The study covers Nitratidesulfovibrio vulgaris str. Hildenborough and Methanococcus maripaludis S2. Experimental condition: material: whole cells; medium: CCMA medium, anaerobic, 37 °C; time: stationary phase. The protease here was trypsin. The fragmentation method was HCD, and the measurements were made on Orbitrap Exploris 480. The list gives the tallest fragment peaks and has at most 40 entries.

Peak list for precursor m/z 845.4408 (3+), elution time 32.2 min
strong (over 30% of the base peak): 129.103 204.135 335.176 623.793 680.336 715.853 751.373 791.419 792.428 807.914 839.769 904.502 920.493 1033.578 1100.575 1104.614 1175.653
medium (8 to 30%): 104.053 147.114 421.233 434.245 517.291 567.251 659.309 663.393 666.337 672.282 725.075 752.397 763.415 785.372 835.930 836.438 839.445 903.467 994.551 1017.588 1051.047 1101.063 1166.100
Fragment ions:
ion	m/z
y1	147.114
y2	204.135
y3	335.176
y4	434.245
y6	663.393
y7	792.428
y8	920.493
y9	1033.578
y9^2	517.291
y10	1104.614
y11	1175.653
y18^2	994.551
y20^3	725.075
y21^3	763.415
b10^2	567.251
b11^2	623.793
b12^2	680.336
b13^2	715.853
b14^2	751.373
b15^2	807.914
b19^2	1051.047
b20^2	1100.575
b21^2	1166.100
y1-18	129.103
y8-17	903.467
precursor-18^3	839.445
precursor-17^3	839.769
imm. M	104.053
Leading candidate: MDDGKAERTELLAALQETKVMGK
How sure: 99%
Other possibilities: none
Mods: none
Molecular formula: C106H184N30O37S2
Theoretical neutral mass: 2533.2880 Da
Mass error: +5.0 ppm
Bonds covered: 15 of 22
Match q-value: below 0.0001
Organism: Nitratidesulfovibrio vulgaris
Measured neutral mass: 2533.301 Da